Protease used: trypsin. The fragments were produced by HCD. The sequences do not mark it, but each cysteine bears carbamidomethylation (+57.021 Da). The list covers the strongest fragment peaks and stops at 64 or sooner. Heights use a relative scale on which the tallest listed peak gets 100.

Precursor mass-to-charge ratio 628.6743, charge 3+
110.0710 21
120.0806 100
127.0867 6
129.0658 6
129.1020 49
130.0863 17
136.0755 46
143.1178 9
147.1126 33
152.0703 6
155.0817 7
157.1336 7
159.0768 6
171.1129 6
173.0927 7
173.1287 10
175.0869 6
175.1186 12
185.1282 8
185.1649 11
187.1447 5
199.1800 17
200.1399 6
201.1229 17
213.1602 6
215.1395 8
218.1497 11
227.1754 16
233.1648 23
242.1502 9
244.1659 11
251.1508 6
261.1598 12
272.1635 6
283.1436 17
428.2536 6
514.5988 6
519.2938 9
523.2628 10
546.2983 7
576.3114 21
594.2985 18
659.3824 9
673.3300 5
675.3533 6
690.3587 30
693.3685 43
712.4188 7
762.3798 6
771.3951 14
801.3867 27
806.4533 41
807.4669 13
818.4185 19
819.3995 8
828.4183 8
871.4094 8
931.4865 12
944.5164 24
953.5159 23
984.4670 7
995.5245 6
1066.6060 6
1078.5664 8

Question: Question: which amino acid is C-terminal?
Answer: Lysine [K].

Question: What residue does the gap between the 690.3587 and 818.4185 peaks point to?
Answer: Observed difference: 128.0598. Matching residue: glutamine (Q). Residue mass: 128.0586.

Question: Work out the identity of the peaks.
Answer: 147.1126 = y1 +K, 218.1497 = y2 +A, 519.2938 = y5 +PGF, 576.3114 = y6 +G, 690.3587 = y7 +N, 818.4185 = y8 +Q, 1078.5664 = y10 +FL, 171.1129 = b2 +AV, 523.2628 = b5 +HNT, 594.2985 = b6 +A, 693.3685 = b7 +V, 806.4533 = b8 +L, 953.5159 = b9 +F, 1066.6060 = b10 +L, 129.1020 = y1-H2O, 130.0863 = y1-NH3, 200.1399 = y2-H2O, 201.1229 = y2-NH3, 673.3300 = y7-NH3, 801.3867 = y8-NH3, 675.3533 = b7-H2O, 143.1178 = a2, 127.0867 = GP-CO internal, 155.0817 = GP internal, 173.0927 = TA internal, 185.1649 = VL-CO internal, 213.1602 = VL internal, 233.1648 = LF-CO internal, 242.1502 = LQ internal, 261.1598 = LF internal, 110.0710 = imm(H), 120.0806 = imm(F)

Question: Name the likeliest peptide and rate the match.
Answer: AVHNTAVLFLQNGPGFAK
Probability: 0.99
Not ruled out: none in contention

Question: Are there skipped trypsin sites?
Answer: Missed sites: 0.

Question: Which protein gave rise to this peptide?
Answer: mRNA (2'-O-methyladenosine-N(6)-)-methyltransferase (Pcif1, P59114, Mus musculus), residues 634 to 651.

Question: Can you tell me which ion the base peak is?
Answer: The signal at m/z 120.0806 corresponds to imm(F), namely the immonium ion of phenylalanine.